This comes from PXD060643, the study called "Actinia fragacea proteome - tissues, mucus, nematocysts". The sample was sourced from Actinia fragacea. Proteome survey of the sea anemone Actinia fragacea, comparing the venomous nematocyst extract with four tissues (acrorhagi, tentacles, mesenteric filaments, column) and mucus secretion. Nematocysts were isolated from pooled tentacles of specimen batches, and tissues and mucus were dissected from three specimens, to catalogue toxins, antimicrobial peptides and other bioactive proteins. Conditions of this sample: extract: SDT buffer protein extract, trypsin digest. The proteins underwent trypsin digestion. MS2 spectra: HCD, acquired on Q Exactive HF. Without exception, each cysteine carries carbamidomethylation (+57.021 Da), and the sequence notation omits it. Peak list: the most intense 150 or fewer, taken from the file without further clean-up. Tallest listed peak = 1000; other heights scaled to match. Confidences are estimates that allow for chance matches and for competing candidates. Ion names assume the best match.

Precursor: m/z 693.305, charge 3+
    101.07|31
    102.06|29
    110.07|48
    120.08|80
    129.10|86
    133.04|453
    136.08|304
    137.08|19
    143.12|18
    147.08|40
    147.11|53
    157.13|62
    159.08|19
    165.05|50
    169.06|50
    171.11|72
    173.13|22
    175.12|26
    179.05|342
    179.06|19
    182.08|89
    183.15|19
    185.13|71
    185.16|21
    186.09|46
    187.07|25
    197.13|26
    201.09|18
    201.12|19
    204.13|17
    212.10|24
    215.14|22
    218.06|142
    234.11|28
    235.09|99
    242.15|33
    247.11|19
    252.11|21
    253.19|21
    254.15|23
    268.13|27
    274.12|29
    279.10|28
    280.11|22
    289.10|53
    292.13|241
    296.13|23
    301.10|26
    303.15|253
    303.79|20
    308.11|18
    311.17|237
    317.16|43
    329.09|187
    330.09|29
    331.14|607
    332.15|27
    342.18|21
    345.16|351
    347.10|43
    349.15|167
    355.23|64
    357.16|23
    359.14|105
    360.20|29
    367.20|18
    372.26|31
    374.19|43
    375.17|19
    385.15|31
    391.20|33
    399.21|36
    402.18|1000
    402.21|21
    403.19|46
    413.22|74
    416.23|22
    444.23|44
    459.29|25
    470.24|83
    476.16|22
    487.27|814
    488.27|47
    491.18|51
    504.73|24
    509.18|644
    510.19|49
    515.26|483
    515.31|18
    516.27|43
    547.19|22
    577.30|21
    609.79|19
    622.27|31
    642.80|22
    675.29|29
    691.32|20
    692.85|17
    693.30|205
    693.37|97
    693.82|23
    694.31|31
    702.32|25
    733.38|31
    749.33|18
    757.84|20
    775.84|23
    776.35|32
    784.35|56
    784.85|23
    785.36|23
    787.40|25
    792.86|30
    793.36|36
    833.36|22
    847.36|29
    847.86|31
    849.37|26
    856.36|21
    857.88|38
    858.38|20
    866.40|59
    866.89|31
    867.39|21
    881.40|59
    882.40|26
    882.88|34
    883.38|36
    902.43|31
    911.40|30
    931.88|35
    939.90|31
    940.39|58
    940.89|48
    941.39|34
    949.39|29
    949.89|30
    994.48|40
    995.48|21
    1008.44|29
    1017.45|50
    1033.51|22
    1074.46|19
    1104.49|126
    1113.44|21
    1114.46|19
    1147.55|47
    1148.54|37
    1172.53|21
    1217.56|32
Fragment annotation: y1 182.08 | y2 296.13 | y5 577.30 | y9 1033.51 | y10 1147.55 | y11 2+ 642.80 | y14 2+ 792.86 | y15 2+ 866.40 | b2 187.07 | b3 347.10 | b15 2+ 856.36 | y2-NH3 279.10 | y3-H2O 349.15 | y7-NH3 787.40 | y12-NH3 2+ 691.32 | y14-NH3 2+ 784.35 | y15-NH3 2+ 857.88 | b2-H2O 169.06 | b3-H2O 329.09 | b4-H2O 476.16 | b5-H2O 547.19 | b15-H2O 2+ 847.36 | b16-H2O 2+ 882.88 | b17-H2O 2+ 939.90 | b17-NH3 2+ 940.39 | a1 102.06 | a2 159.08 | prec 3+ 693.30 | H immonium 110.07 | F immonium 120.08 | C(cam) immonium 133.04 | Y immonium 136.08 | Y immonium M+1 137.08 | b3-H2O M+1 330.09 | y14-NH3 2+ M+1 784.85 | y14 2+ M+1 793.36 | b15-H2O 2+ M+1 847.86 | y15-NH3 2+ M+1 858.38 | y15 2+ M+1 866.89 | y15 2+ M+2 867.39 | b16-H2O 2+ M+1 883.38 | b17-NH3 2+ M+1 940.89 | b17-NH3 2+ M+2 941.39
Putative peptide: EGCFADNHNDNARPLANY (90%)
Modifications: only the fixed ones
Share of listed intensity explained: 24%
Backbone bonds with an ion: 10 of 17